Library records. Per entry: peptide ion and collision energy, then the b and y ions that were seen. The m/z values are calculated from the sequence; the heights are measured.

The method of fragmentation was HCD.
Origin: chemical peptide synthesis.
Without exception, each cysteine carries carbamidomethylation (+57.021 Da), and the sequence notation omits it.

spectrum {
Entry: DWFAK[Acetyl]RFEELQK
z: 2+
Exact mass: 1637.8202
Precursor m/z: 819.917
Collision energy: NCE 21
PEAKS
762.404 100% y11++
1364.663 25% b10
1251.579 24% b9
388.255 20% y3
1492.722 16% b11
626.293 15% b9++
147.113 14% y1
275.171 13% y2
682.835 12% b10++
746.865 12% b11++
517.298 11% y4
669.364 11% y10++
1122.537 10% b8
302.114 7% b2
449.182 3% b3
1190.653 3% y9
}

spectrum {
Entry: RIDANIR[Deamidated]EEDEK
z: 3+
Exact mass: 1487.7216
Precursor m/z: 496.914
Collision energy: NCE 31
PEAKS
570.299 100% b5
649.268 63% y5
456.257 26% b4
683.383 25% b6
276.155 24% y2
385.219 21% b3
520.225 14% y4
147.113 10% y1
391.182 10% y3
607.294 7% b10++
460.222 3% y7++
270.192 2% b2
285.653 2% b5++
671.815 2% b11++
}

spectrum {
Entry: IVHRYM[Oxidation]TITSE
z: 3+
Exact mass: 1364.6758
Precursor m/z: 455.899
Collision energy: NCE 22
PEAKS
566.303 100% b9++
148.060 97% y1
235.092 57% y2
515.779 56% b8++
609.819 52% b10++
459.237 28% b7++
213.160 8% b2
335.195 3% b5++
336.140 3% y3
350.219 3% b3
577.269 3% y9++
816.419 3% b6
917.466 3% b7
1030.550 3% b8
}

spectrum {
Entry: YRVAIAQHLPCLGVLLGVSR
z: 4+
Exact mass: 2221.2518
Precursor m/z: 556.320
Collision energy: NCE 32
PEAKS
418.241 100% y4
740.398 92% b13++
789.932 69% b14++
531.325 59% y5
655.345 34% b11++
1052.600 30% b9
644.409 26% y6
846.474 21% b15++
526.804 15% b9++
419.240 14% b3
711.887 12% b12++
361.219 8% y3
470.262 8% b8++
175.119 7% y1
800.499 7% y8
575.330 6% b10++
262.151 5% y2
939.516 5% b8
266.166 4% y5++
802.457 4% b7
743.477 3% y7
490.277 2% b4
603.361 2% b5
}

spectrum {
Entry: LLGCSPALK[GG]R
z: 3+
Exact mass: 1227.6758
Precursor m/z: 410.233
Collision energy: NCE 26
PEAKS
698.431 100% y5
349.719 71% y5++
530.341 54% y3
785.463 54% y6
501.761 50% y8++
417.257 40% y2
558.303 40% y9++
227.175 34% b2
393.235 34% y6++
601.378 31% y4
473.250 28% y7++
531.260 14% b5
175.119 13% y1
265.674 6% y3++
284.197 4% b3
444.228 3% b4
1002.515 3% y8
945.493 2% y7
628.312 1% b6
}

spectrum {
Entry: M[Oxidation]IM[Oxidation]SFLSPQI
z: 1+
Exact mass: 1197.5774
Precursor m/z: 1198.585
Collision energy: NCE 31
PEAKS
357.213 100% y3
408.162 93% b3
261.127 59% b2
642.263 41% b5
495.194 33% b4
444.245 29% y4
755.347 28% b6
842.379 15% b7
260.160 11% y2
}